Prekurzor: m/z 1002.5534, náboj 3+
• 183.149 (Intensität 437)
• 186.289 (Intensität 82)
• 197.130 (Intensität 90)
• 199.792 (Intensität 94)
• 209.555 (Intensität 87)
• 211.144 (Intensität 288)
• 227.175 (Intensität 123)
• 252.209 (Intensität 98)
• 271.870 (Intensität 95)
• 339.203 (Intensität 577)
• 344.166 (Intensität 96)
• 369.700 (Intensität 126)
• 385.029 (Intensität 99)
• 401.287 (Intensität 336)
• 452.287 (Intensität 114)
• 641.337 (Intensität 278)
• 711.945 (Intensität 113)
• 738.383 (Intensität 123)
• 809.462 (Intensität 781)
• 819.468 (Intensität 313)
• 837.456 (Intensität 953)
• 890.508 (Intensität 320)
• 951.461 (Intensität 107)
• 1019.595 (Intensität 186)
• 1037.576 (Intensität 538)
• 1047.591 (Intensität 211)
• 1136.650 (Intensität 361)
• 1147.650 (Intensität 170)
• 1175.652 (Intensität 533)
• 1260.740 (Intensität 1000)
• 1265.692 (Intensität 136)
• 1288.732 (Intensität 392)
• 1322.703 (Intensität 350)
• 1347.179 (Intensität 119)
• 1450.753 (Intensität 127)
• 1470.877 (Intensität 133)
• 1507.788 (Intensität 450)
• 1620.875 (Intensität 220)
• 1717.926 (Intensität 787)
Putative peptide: ERLGANPVPIQIPIGQGEVFAGFVDLIR
Estimated confidence: 98%
Calculated monoisotopic mass: 3004.6498 Da; Bond coverage: 16 of 27; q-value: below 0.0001; From protein: Elongation factor G (fusA-1, Q8KAG9); Protein's organism: Chlorobaculum tepidum; Measured neutral mass: 3004.638 Da
Peak annotations: 183.149: PI-28 internal, 197.130: PV internal, 211.144: PI internal, 227.175: LI internal, 339.203: PIQ internal, 369.700: b7^2+, 401.287: y3, 452.287: PIQI internal, 641.337: b6, 738.383: b7, 809.462: a8, 819.468: y7, 837.456: b8, 890.508: y8, 1019.595: a10, 1037.576: y9, 1047.591: b10, 1136.650: y10, 1147.650: a11, 1175.652: b11, 1260.740: a12, 1265.692: y11, 1288.732: b12, 1322.703: y12, 1450.753: y13, 1507.788: y14, 1620.875: y15, 1717.926: y16

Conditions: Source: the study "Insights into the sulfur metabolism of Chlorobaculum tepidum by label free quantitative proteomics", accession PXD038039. The sample material stems from Chlorobaculum tepidum TLS. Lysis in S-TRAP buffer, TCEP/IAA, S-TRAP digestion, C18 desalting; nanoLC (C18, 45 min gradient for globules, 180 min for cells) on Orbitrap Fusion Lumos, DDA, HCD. Conditions of this sample: material: whole cell lysate; time: 20 hours post incubation. The peptides result from digestion with trypsin. Fragmentation was done with HCD.